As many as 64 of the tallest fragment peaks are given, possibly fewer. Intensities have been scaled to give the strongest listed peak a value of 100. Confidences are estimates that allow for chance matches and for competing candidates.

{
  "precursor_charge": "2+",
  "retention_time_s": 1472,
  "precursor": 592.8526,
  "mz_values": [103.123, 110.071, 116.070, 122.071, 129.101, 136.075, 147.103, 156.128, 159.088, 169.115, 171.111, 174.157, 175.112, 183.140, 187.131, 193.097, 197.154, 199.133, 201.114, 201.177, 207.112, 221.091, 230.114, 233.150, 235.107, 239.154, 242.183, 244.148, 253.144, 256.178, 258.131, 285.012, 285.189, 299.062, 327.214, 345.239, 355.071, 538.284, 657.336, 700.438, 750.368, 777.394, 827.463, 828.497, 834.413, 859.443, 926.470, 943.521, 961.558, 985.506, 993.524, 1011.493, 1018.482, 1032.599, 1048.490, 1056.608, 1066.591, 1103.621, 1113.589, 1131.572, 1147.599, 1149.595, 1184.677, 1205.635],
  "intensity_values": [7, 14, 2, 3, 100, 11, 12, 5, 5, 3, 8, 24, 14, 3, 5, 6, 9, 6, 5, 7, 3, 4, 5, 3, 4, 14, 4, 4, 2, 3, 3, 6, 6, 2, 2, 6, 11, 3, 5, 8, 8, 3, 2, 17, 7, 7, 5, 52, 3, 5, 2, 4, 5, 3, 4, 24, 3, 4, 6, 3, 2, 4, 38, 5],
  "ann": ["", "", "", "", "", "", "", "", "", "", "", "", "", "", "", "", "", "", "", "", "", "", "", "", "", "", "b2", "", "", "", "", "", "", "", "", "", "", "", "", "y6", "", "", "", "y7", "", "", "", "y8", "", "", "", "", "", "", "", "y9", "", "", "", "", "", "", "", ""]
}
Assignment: KIDQDIALIR (prob. 90%)
Mass error: -1.5 ppm | Matched intensity: 19% | Backbone bonds with an ion: 4 of 9 | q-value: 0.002 | Precursor neutral mass: 1183.691 Da

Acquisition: The proteins were cleaved with trypsin.